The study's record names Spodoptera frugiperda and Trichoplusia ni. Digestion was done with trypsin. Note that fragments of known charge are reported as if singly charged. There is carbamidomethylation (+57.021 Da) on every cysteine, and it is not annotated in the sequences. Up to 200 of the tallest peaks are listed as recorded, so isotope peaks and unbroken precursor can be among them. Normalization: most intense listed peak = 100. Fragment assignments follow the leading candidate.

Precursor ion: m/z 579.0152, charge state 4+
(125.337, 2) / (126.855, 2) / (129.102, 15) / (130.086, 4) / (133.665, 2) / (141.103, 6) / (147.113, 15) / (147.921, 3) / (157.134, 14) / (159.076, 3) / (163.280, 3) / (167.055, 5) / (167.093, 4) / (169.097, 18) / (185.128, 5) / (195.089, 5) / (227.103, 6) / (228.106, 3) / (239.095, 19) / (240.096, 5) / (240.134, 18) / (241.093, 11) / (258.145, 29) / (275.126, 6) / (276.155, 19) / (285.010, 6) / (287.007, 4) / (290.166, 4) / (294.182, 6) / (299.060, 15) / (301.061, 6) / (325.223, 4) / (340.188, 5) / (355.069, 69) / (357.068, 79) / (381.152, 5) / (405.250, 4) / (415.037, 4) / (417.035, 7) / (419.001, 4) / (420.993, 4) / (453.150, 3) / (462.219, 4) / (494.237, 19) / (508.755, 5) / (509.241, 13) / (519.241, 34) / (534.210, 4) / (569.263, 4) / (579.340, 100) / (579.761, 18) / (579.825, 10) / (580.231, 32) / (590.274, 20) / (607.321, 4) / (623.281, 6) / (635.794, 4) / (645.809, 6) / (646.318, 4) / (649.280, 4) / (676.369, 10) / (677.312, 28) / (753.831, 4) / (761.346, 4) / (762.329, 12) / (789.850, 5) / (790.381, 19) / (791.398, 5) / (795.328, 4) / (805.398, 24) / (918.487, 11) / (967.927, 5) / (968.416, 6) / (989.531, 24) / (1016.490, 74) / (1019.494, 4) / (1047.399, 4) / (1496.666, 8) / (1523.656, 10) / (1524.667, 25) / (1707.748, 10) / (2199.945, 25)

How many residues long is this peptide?
A total of 22 residues.

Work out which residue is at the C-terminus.
Residue: lysine (K).

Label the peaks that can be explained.
y1: 147.11
y2: 276.16
y4: 462.22
y5: 519.24
y6: 590.27
y7: 677.31
y10: 1016.49
y10^2: 508.76
y12^2: 645.81
y18^2: 967.93
y21: 2199.95
b2: 185.13
b5: 494.24
b6: 607.32
b12^2: 649.28
b14: 1523.66
b14^2: 762.33
y1-18: 129.10
y1-17: 130.09
y2-18: 258.15
a2: 157.13
int. PEL: 340.19
int. AGHD: 381.15

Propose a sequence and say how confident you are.
LAGHDLEGDDHHPELSAGADEK, almost certain

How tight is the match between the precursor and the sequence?
m/z calculated: 579.0149. Resulting error: +0.5 ppm.

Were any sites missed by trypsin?
The peptide contains none.

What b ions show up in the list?
b2, b5, b6, b12 and b14.

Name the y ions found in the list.
y1, y2, y4, y5, y6, y7, y10, y12, y18 and y21.